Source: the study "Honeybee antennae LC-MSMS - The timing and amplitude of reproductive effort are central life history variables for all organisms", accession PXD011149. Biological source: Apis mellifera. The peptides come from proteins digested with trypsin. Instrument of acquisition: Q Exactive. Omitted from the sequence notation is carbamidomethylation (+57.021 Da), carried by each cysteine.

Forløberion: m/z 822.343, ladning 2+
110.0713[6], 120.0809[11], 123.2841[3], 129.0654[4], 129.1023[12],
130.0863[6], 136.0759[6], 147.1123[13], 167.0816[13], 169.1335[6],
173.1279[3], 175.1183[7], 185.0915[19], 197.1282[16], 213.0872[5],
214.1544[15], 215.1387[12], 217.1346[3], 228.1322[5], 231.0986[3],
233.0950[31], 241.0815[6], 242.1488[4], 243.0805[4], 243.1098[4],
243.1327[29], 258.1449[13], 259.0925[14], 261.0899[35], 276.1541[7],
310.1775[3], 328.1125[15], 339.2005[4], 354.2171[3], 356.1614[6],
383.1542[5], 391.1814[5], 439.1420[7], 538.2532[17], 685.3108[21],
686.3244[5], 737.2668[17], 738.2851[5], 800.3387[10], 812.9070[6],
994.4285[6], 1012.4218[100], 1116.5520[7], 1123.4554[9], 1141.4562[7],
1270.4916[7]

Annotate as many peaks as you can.
y(1) +K at 147.11, y(2) +E at 276.15, y(3) +D at 391.18, y(4) +F at 538.25, y(5) +F at 685.31, y(6) +D at 800.34, y(8) +PD at 1012.42, y(9) +E at 1141.46, y(10) +E at 1270.49, b(2) +EM at 261.09, y(1)-H2O at 129.10, y(1)-NH3 at 130.09, y(2)-H2O at 258.14, y(8)-H2O at 994.43, y(9)-H2O at 1123.46, b(2)-H2O at 243.08, b(3)-H2O at 356.16, a(2) at 233.10, internal-PD-CO at 185.09, internal-PD at 213.09, internal-LE-CO at 215.14, internal-EE-CO at 231.10, internal-EE-H2O at 241.08, internal-LE at 243.13, internal-EE at 259.09, internal-PDD at 328.11, imm F at 120.08

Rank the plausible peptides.
EMLEEPDDFFDEK 99%